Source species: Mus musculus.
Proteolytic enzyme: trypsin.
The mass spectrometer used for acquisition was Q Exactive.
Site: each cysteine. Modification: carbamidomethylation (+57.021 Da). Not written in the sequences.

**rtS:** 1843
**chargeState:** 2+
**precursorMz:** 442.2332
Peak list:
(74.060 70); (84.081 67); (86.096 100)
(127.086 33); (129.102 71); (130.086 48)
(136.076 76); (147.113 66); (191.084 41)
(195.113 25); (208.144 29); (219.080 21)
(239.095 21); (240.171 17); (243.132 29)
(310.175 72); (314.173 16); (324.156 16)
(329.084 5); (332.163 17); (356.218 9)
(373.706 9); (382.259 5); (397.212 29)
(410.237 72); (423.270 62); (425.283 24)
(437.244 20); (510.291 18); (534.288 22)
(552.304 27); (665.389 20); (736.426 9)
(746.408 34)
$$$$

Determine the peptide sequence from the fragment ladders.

Charge 2+ and m/z 442.2332 put the neutral mass of the precursor at 882.452 Da.

y-ion ladder, read starting at the C-terminus, from H2O plus a proton (19.018):
y1 147.113: +128.095 = K
y2 310.175: +163.062 = Y
y4 552.304: +242.129 = maybe E + L/I, or K + N; order not shown
y5 665.389: +113.085 = L/I
y6 736.426: +71.037 = A
From: last y ion; to: whole peptide (MH+); difference: 147.03 = M(+15.99)

The b ladder begins at 1.007 (a proton) and is read from the N-terminus:
b2 219.080: +218.073 = maybe A + M(+15.99), or M + S; order not shown
b3 332.163: +113.083 = L/I

These singly charged ions give only part of the sequence: M(ox)AL<242.129>YK. L is written for L/I.

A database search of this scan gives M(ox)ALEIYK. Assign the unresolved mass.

Gap 242.129 -> EI (242.127)
Whole peptide: calculated 882.452 Da, measured 882.452.

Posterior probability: 0.99
Fragment assignments: 84.081 = imm(K-17), 86.096 = imm(L/I), 129.102 = y1-18, 130.086 = y1-17, 136.076 = imm(Y), 147.113 = y1, 191.084 = a2, 219.080 = b2, 310.175 = y2, 314.173 = int ALE, 332.163 = b3, 356.218 = int LEI, 397.212 = b4-64, 410.237 = p-64^2+, 510.291 = b5-64, 534.288 = y4-18, 552.304 = y4, 665.389 = y5, 736.426 = y6